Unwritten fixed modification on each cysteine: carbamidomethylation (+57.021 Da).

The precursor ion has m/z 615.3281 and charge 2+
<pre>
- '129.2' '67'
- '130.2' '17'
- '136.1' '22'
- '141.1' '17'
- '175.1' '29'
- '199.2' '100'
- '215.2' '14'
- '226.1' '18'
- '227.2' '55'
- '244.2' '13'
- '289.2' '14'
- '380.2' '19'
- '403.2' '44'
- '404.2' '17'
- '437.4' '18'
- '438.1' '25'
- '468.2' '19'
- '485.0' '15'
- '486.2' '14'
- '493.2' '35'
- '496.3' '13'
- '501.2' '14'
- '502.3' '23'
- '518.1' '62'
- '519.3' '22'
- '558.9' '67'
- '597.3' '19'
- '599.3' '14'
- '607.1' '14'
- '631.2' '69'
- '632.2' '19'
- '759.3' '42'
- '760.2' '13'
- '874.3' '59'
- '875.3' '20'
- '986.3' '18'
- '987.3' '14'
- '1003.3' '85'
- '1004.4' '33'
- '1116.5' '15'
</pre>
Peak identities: 175.1 (y(1)); 289.2 (y(2)); 403.2 (y(3)); 518.1 (y(4)); 631.2 (y(5)); 759.3 (y(6)); 380.2 (y(6) 2+); 874.3 (y(7)); 1003.3 (y(8)); 502.3 (y(8) 2+); 1116.5 (y(9)); 558.9 (y(9) 2+); 227.2 (b(2)); 599.3 (b(5)); 501.2 (y(4)-NH3); 986.3 (y(8)-NH3); 199.2 (a(2)); 404.2 (y(3) M+1); 519.3 (y(4) M+1); 632.2 (y(5) M+1); 760.2 (y(6) M+1); 875.3 (y(7) M+1); 1004.4 (y(8) M+1)
Plausible peptides:
1. ILEN[+0.9840]KIDNNR - 0.98
Precursor error: +0.4 ppm
Intensity explained: 71%
Stretches of unproven order: none

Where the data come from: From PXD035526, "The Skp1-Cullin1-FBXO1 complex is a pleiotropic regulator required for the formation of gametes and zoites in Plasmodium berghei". The specimen is from Plasmodium berghei anka. The study examines the role of the SKP1/Cullin1/FBXO1 E3 ubiquitin ligase complex across Plasmodium berghei development. These runs are anti-HA co-immunoprecipitations of HA-tagged complex components (for example RBX1, SKP1, FBXO1, FBXL2, CDPK1) from purified gametocytes or ookinetes, compared with untagged wild-type controls, to identify interacting proteins. Fragment masses are of low resolution, good to about 0.5 m/z.